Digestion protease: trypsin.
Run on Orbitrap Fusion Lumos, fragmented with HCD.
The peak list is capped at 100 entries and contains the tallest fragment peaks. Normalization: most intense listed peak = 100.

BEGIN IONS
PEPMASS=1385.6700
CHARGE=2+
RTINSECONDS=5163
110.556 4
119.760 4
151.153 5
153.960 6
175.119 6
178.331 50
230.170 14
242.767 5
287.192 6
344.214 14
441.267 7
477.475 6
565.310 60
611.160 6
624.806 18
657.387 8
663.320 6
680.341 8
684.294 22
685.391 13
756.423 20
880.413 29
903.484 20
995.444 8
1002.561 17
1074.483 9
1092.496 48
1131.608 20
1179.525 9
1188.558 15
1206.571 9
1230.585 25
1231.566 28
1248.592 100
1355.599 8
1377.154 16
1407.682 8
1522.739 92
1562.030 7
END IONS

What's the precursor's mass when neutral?
2769.325 Da, obtained as 2 × (m/z − 1.00728).

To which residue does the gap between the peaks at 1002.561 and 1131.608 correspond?
Here the gap is 129.047, a match for glutamate (E) with its residue mass of 129.043.

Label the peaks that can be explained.
y1 +R 175.119; y5 565.310; y6 +D 680.341; y8 +AE 880.413; y9 +D 995.444; y11 +PR 1248.592; y11^2 624.806; b1 +[TMT6plex]-G 287.192; b2 +G 344.214; b3 +P 441.267; b5 +PF 685.391; b6 +A 756.423; b7 +F 903.484; b8 +V 1002.561; b9 +E 1131.608; b12 +FED 1522.739; b20^2 1188.558; y6-17 663.320; y11-18 1230.585; y11-17 1231.566; p-17^2 1377.154; int. PRDAED 684.294; cleaved tag 230.170

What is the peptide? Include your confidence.
[TMT6plex]-GGPPFAFVEFEDPRDAEDAVYGR, high, 99%